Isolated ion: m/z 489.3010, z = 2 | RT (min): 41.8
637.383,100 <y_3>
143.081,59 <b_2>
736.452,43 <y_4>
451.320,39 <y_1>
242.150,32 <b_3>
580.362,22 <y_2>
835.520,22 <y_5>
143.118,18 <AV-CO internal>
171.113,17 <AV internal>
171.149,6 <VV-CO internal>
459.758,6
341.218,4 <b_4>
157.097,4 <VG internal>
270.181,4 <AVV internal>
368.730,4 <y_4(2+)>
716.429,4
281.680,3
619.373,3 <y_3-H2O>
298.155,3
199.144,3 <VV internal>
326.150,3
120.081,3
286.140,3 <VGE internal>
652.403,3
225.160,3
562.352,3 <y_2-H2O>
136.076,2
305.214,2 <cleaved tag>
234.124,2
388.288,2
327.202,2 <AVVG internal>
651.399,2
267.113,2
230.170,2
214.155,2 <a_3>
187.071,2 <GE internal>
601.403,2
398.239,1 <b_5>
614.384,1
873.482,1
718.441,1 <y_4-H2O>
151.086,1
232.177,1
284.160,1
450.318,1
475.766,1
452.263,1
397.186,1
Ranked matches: {"AAVVGEK(+304.21)": 0.70, "AAVVEGK(+304.21)": 0.05}

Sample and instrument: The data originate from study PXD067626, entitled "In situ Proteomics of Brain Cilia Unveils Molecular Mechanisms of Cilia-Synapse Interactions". Species: Mus musculus. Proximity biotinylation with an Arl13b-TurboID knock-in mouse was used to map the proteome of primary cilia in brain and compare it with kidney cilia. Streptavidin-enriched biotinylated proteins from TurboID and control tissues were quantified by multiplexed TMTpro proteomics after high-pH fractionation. The sample: extract: streptavidin-enriched biotinylated proteins; fraction: fraction 3. Peptides were generated by digestion with trypsin. Fragmentation was done with HCD.